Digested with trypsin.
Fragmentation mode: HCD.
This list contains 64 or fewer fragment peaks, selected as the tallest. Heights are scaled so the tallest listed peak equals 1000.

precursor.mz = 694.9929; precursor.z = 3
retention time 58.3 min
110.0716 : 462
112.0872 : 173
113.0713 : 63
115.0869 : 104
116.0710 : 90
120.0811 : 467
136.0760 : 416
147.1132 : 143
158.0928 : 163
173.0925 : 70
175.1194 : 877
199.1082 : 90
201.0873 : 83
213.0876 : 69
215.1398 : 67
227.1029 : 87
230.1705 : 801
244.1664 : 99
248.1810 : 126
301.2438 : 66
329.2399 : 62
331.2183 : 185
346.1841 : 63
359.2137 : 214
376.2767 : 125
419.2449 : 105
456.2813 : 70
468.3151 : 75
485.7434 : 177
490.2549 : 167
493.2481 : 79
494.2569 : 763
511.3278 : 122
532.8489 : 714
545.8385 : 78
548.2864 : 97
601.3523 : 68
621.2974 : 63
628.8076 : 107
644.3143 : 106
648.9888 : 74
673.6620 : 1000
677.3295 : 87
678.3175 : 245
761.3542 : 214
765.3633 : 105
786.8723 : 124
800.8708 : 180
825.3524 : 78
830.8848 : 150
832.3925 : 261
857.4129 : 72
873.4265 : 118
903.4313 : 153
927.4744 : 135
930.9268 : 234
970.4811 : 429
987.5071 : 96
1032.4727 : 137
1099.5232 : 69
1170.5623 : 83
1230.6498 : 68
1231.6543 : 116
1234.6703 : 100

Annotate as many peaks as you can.
precursor-CH4SO(3+)	673.66
y1	175.12
whole tag	230.17
y8(2+)	494.26
y8-NH3	970.48
b6-CH4SO	832.39
b4	678.32
b1	359.21
b5-CH4SO	761.35
a1	331.22
y8-NH3(2+)	485.74
imm(R-NH3)	112.09
b2	490.25
y1-NH3	158.09
b7-CH4SO	903.43
b8-CH4SO	1032.47
y7-NH3	873.43
y3	419.24
y4	548.29
y8	987.51
y5	677.33
y10-NH3	1170.56
b5	825.35
y9-NH3	1099.52
b3	621.30

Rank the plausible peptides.
[TMT6plex]-EMMGM[Oxidation]AAEPGREELMR
Match confidence: almost certain